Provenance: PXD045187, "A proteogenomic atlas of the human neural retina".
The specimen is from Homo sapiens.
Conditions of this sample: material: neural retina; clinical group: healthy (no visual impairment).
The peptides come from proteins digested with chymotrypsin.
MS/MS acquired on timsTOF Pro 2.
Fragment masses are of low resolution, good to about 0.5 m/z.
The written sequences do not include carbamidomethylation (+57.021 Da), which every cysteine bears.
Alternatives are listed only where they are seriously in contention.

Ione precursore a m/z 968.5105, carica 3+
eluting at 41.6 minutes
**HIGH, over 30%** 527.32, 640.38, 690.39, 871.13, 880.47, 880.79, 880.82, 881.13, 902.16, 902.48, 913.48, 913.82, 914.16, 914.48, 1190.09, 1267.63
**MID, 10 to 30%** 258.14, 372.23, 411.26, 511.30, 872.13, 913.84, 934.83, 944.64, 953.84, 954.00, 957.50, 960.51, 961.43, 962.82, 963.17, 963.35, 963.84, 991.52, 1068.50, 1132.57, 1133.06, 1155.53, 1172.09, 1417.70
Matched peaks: 963.84 is y9, 960.51 is y17 2+, 1132.57 is y20 2+, 1267.63 is y23 2+, 902.16 is y25 3+, 258.14 is b3, 527.32 is b6, 640.38 is b7, 690.39 is b20 3+, 880.47 is b25 3+, 913.82 is b26 3+, 962.82 is precursor-H2O 3+
Candidates:
1. AEGLGVIACIGEKLDEREAGITEKVVF | high
Elemental formula: C127H211N33O42S | Monoisotopic mass: 2902.5110 Da | Share of listed intensity explained: 32% | Backbone bonds with an ion: 10 of 26 | Organism: Homo sapiens | Order not fixed by the main ion series: A1-E2, G5-V6, A8-I10, G11-E18, A19-G20, I21-V25